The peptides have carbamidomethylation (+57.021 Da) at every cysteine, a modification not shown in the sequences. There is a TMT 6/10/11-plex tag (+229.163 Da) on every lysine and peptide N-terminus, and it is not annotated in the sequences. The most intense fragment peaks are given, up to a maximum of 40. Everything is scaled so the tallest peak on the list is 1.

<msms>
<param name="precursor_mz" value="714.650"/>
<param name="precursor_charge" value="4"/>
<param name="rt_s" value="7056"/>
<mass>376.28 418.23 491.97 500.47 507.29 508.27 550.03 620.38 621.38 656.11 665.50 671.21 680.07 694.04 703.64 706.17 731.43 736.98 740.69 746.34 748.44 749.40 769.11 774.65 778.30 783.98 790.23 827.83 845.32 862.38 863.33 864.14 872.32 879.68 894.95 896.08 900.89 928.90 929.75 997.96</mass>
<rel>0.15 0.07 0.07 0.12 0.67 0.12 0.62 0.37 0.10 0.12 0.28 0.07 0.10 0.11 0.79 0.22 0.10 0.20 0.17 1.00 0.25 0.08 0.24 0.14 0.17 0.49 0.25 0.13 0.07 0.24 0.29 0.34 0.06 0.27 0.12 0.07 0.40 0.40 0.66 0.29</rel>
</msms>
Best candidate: GMPILKPYGYFMHNQIMK
Probability: 0.99
PTMs: only the fixed ones
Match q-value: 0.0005
Protein: proline--tRNA ligase (PAPYR_8004, A0ABQ8UBN1)
Observed mass: 2854.571 Da
Ion assignments: b15+++ at 746.34 | b14+++ at 703.64 | y2 at 507.29 | b6++ at 550.03 | b16+++ at 783.98 | b12++ at 928.90 | y3 at 620.38 | b13++ at 997.96 | b11++ at 863.33 | b13+++ at 665.50 | y12++ at 879.68 | y4 at 748.44 | b10++ at 790.23 | y5 at 862.38 | y1 at 376.28 | y2 isotope at 508.27 | y6++ at 500.47 | y3 isotope at 621.38 | b8++ at 680.07 | y4-NH3 at 731.43 | b2 at 418.23

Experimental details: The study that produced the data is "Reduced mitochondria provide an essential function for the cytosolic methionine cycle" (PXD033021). This one is from Paratrimastix pyriformis. Cleavage enzyme: trypsin. For these measurements the instrument was Orbitrap Fusion and fragmentation was done by CID. Low-resolution MS/MS; allow 0.5 m/z on fragment masses.